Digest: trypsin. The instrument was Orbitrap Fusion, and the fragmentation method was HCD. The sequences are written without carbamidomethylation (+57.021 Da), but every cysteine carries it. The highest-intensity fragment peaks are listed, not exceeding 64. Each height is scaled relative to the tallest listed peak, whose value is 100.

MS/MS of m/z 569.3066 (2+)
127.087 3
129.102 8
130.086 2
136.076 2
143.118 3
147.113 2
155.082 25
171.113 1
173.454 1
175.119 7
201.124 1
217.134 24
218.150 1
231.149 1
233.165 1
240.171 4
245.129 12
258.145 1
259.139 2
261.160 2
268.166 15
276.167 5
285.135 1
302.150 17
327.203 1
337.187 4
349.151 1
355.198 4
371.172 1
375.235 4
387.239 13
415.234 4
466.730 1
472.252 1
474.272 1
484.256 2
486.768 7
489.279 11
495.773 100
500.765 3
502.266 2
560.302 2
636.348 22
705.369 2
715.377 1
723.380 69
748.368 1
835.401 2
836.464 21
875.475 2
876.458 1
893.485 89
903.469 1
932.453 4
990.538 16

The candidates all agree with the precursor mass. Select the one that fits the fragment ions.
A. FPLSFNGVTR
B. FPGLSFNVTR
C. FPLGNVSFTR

The answer is FPGLSFNVTR, option B. Matched b and y ion counts: 7 for A, 14 for B and 9 for C.

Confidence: 99%
Interpreted peaks: 495.773 y9^2 | 893.485 y8 | 723.380 y6 | 155.082 PG internal | 217.134 a2 | 636.348 y5 | 836.464 y7 | 302.150 b3 | 990.538 y9 | 268.166 PGL internal | 387.239 a4 | 245.129 b2 | 489.279 y4 | 175.119 y1 | 486.768 y9-H2O^2 | 276.167 y2 | 355.198 PGLS internal | 415.234 b4 | 375.235 y3 | 143.118 GL-CO internal | 127.087 PG-CO internal | 502.266 b5 | 875.475 y8-H2O | 705.369 y6-H2O | 560.302 parent-H2O^2 | 259.139 y2-NH3 | 484.256 b5-H2O | 474.272 a5 | 472.252 y4-NH3 | 876.458 y8-NH3 | 171.113 GL internal | 201.124 LS internal | 349.151 SFN internal | 258.145 GLS internal